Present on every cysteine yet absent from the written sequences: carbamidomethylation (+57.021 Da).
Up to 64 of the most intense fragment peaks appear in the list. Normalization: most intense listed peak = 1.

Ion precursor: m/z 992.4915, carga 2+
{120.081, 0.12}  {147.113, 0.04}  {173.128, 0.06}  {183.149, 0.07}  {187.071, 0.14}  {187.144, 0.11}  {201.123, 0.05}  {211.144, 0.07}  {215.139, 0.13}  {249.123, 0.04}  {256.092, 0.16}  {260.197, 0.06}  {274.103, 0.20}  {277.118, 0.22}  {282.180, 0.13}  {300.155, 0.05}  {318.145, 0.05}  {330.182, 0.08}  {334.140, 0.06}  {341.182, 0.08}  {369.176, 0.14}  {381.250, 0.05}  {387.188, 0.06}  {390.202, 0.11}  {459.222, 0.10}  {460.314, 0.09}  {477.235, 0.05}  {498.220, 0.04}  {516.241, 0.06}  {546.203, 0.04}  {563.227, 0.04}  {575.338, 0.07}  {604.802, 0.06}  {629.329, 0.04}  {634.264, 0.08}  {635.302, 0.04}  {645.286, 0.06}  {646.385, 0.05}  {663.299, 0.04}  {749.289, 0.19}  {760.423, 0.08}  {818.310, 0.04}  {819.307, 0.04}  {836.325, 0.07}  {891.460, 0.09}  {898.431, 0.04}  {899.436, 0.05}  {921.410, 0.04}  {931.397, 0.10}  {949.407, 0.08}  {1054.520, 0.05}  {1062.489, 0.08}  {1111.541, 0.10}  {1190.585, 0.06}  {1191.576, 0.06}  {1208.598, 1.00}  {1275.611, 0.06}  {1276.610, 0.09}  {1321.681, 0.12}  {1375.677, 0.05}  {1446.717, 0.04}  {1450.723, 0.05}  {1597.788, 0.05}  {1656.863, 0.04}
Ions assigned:
1208.598  y11
277.118  int. FE
274.103  b3
256.092  b3-H2O
369.176  b4-H2O
187.071  b2
1321.681  y12
120.081  imm(F)
390.202  int. IFE
1111.541  y10
460.314  y4
891.460  y8
634.264  int. PGYMNA
760.423  y7
183.149  int. LP-CO
211.144  int. LP
575.338  y5
604.802  y11++
173.128  int. SI-CO
387.188  b4
645.286  b6-H2O
260.197  y2
516.241  b5-H2O
1191.576  y11-NH3
1190.585  y11-H2O
318.145  int. PGY
1450.723  y13
477.235  int. ESIF
1597.788  y14
1054.520  y9
201.123  int. SI
249.123  int. FE-CO
635.302  a6
663.299  b6
147.113  y1
563.227  int. PGYMN
Best match: GESIFELPGYMNADSILK, 99%
Elemental formula: C89H138N20O29S
Theoretical neutral mass: 1982.9659 Da
Error: +1.3 ppm
Explained intensity: 66%
Precursor neutral mass: 1982.968 Da

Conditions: This sample is of Helicobacter cinaedi CCUG 18818 = ATCC BAA-847 origin. Experimental condition: strain: ATCC BAA-847. Proteins were cut into peptides with trypsin. Instrument for these spectra: Q Exactive HF.